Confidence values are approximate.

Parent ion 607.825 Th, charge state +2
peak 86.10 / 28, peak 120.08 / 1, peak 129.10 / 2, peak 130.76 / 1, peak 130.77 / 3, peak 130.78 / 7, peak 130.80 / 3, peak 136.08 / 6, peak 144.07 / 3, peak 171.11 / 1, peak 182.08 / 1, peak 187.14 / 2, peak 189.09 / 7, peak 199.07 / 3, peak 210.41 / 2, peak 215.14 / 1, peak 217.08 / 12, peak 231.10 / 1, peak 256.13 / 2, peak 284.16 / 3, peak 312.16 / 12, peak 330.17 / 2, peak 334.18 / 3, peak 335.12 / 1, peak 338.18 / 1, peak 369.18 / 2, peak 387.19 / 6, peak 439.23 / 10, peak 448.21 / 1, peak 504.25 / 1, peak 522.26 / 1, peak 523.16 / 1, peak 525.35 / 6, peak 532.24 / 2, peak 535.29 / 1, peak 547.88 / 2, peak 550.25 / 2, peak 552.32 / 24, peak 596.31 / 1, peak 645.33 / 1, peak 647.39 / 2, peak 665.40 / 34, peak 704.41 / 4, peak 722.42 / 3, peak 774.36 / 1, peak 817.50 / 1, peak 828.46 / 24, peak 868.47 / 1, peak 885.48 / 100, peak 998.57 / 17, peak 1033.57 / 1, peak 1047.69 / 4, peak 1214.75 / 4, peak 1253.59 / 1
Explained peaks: immonium L/I = 86.10; immonium Y = 136.08; internal IG = 171.11; y1 = 182.08; internal TI-CO = 187.14; a2 = 189.09; b2-H2O = 199.07; internal TI = 215.14; b2 = 217.08; b3-H2O = 312.16; b3 = 330.17; internal IGY = 334.18; y2 = 338.18; b4-H2O = 369.18; b4 = 387.19; y3 = 439.23; a5 = 522.26; b5-H2O = 532.24; y4-NH3 = 535.29; b5 = 550.25; y4 = 552.32; b6-H2O = 645.33; y5-H2O = 647.39; y5 = 665.40; y6 = 828.46; y7 = 885.48; y8 = 998.57; b9 = 1033.57
Proposed peptides:
  DTIGYLLTRY, 0.99
Protein: N-alpha-acetyltransferase 25, NatB auxiliary subunit (NAA25, Q14CX7)
Protein positions: 540-549
Species: Homo sapiens
Precursor neutral mass: 1213.635 Da

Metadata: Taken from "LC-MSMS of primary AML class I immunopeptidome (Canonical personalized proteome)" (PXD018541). The sample was obtained from Homo sapiens. Sample details: material: xenograft tumor from NSG mouse; clinical group: acute myeloid leukemia; extract: MHC class I peptides. The spectra come from peptides that were not subjected to protease digestion. Acquisition instrument: Q Exactive HF.